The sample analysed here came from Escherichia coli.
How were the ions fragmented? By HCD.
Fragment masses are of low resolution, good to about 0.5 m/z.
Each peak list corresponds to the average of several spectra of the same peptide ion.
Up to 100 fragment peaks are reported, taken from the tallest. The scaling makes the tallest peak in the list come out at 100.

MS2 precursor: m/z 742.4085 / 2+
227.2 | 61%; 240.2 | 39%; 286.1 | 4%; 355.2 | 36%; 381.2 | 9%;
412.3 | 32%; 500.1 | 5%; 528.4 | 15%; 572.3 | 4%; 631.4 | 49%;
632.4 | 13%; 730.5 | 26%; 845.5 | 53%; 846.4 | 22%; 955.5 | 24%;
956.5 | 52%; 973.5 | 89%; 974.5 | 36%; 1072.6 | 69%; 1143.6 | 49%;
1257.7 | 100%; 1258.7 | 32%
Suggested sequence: LINAVQDVYL(+6)DSK
Confidence in the match: 99%
Chemical formula: C60[13C]6H108N16O22
Calculated mass: 1482.8025 Da
Intensity explained: 87%
Bonds covered: 7 of 12
Protein: Fructose-bisphosphate aldolase class 1 (fbaB, P0A991)
Location: 334-346
Order taken from the database: Y9-K13
Matched peaks:
| m/z | ion |
|---|---|
| 227.2 | b2 |
| 412.3 | b4 |
| 572.3 | y10(2+) |
| 631.4 | y5 |
| 632.4 | y5 13C |
| 730.5 | y6 |
| 845.5 | y7 |
| 846.4 | y7 13C |
| 955.5 | y8-H2O |
| 956.5 | y8-NH3 |
| 973.5 | y8 |
| 974.5 | y8 13C |
| 1072.6 | y9 |
| 1143.6 | y10 |
| 1257.7 | y11 |
| 1258.7 | y11 13C |